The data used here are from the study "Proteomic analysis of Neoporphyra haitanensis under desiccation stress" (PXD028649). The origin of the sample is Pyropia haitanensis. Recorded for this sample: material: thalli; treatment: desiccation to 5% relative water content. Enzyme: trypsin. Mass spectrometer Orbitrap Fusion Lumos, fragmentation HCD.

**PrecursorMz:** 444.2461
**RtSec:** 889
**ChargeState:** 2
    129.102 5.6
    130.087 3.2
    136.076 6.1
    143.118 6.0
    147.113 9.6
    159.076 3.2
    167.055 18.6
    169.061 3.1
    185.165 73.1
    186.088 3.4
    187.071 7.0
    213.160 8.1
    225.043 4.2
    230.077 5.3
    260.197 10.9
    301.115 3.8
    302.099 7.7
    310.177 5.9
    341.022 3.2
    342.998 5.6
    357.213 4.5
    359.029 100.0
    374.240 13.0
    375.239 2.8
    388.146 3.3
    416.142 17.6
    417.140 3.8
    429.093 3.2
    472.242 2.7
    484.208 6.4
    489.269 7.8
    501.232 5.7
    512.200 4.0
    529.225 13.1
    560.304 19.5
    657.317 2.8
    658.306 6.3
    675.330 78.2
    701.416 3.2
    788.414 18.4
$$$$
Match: VIDADNLK
Reliability: secure
PTMs: none | Error: +1.9 ppm | Share of listed intensity explained: 62% | Bond coverage: 7 of 7 | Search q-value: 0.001
Assigned peaks: 129.102 = y1-18, 130.087 = y1-17, 147.113 = y1, 159.076 = internal DA-28, 185.165 = a2, 187.071 = internal DA, 213.160 = b2, 230.077 = internal DN, 260.197 = y2, 301.115 = internal ADN, 302.099 = internal DAD, 310.177 = b3-18, 357.213 = y3-17, 374.240 = y3, 416.142 = internal DADN, 472.242 = y4-17, 489.269 = y4, 560.304 = y5, 657.317 = y6-18, 658.306 = y6-17, 675.330 = y6, 788.414 = y7